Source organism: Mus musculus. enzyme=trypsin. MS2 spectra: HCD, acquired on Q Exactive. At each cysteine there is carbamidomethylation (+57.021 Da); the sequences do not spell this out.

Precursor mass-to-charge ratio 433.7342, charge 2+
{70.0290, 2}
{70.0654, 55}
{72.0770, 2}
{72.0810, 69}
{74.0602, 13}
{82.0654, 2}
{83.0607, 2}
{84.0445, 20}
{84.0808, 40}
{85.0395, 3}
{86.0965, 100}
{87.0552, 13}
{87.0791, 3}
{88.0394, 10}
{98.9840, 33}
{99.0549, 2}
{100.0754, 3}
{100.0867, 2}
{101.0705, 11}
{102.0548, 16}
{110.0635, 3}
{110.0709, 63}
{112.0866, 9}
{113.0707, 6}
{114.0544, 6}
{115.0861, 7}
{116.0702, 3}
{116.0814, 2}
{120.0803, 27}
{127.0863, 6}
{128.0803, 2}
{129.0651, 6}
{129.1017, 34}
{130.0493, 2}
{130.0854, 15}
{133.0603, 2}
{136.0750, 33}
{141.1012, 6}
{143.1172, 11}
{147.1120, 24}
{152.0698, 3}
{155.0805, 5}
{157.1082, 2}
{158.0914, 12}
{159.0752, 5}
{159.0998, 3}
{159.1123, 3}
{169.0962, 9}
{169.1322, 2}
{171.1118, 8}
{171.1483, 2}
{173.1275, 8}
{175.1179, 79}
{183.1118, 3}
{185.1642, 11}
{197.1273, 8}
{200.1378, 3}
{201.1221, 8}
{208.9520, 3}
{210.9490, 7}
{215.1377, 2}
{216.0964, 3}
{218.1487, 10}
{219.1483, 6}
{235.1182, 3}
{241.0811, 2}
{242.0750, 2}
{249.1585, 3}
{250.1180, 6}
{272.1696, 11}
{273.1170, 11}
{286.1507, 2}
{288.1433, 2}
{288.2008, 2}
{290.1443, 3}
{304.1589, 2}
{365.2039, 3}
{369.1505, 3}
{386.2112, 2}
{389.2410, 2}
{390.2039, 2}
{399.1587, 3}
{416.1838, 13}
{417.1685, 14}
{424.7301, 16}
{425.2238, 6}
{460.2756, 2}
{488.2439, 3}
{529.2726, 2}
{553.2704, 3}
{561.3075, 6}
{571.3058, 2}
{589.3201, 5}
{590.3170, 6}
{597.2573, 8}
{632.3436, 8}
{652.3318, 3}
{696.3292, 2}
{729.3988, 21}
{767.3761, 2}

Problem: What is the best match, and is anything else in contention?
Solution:
- HPAVWTR (good, 90%)

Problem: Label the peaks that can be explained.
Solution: 70.0654 -> immonium P; 72.0810 -> immonium V; 74.0602 -> immonium T; 110.0709 -> immonium H; 112.0866 -> immonium R-NH3; 157.1082 -> y1-H2O; 158.0914 -> y1-NH3; 175.1179 -> y1; 235.1182 -> b2; 288.1433 -> b3-H2O; 365.2039 -> y6++; 424.7301 -> p-H2O++; 425.2238 -> p-NH3++; 561.3075 -> y4; 632.3436 -> y5; 729.3988 -> y6

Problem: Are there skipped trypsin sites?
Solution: No.

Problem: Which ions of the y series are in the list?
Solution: y1, y4, y5 and y6.

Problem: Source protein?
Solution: F-box only protein 41 (Fbxo41, Q6NS60), residues 583 to 589.

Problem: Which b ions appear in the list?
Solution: b2.